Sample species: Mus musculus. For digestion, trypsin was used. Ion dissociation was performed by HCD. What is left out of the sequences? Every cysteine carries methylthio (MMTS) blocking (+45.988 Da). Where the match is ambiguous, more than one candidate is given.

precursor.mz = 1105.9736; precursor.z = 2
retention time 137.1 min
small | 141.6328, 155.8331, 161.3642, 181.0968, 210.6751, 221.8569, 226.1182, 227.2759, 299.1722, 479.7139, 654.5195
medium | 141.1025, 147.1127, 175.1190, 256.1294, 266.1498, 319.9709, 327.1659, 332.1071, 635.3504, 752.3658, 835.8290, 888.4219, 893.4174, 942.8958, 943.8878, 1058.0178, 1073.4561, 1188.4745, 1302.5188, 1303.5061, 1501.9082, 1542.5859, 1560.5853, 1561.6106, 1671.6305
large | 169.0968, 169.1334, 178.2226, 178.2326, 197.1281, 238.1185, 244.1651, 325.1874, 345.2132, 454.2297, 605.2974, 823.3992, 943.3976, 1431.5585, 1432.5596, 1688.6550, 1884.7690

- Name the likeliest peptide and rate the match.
  GTPAPVQEENDCTAFMETPK (prob. 0.99)

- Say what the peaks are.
  internal-PA-28 = 141.10 | y1 = 147.11 | internal-PA = 169.10 | internal-PV-28 = 169.13 | internal-PV = 197.13 | b3-18 = 238.12 | y2 = 244.17 | b3 = 256.13 | internal-PAP = 266.15 | a4 = 299.17 | internal-PVQ = 325.19 | b4 = 327.17 | y3 = 345.21 | internal-PVQE = 454.23 | y5 = 605.30 | y6 = 752.37 | y7 = 823.40 | y14-18^2+ = 835.83 | y16^2+ = 942.90 | y9 = 1073.46 | y10 = 1188.47 | y11 = 1302.52 | y12 = 1431.56 | y12 13C = 1432.56 | y13-18 = 1542.59 | y13 = 1560.59 | y14-17 = 1671.63 | y14 = 1688.66 | y16 = 1884.77

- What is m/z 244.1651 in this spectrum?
  At m/z 244.1651 the ion is y2, which denotes the last 2 residues (PK), charge 1+.

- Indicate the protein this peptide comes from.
  Proliferation marker protein Ki-67 (Mki67, E9PVX6), residues 2105 to 2124.

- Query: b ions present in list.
  b3 and b4.